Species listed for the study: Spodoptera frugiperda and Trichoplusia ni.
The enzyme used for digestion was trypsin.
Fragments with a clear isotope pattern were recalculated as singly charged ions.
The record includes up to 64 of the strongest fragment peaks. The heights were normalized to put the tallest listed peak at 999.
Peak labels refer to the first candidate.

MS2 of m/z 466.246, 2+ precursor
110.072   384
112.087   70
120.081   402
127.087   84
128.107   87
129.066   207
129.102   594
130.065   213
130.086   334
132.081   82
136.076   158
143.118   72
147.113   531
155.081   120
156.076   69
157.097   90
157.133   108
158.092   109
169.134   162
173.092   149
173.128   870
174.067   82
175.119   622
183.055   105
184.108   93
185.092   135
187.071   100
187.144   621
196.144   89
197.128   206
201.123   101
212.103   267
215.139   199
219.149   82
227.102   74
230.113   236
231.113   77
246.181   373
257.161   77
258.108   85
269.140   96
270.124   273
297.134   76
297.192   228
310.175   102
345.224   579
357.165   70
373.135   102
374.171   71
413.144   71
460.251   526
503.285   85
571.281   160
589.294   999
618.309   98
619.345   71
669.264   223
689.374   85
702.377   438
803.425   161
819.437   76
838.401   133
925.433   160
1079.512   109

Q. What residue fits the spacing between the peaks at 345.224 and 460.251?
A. The spacing of 115.027 matches aspartate (D), whose residue mass is 115.027.

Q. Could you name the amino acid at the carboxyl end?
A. R = arginine.

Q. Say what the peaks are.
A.
175.119 y_1 +R
345.224 y_3 +AV
460.251 y_4 +D
589.294 y_5 +E
702.377 y_6 +L
803.425 y_7 +T
129.066 b_2 +GA
230.113 b_3 +T
158.092 y_1-NH3
257.161 y_2-NH3
571.281 y_5-H2O
212.103 b_3-H2O
112.087 immonium R-NH3

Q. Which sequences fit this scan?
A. GATLEDAVR (confident)

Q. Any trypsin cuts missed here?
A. No, none.

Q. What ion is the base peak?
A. It is y_5 at m/z 589.294: the last 5 residues (EDAVR), charge 1+.

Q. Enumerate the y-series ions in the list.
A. y1, y3, y4, y5, y6 and y7.

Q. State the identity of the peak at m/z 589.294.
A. At m/z 589.294: y_5, corresponding to the last 5 residues (EDAVR), charge 1+.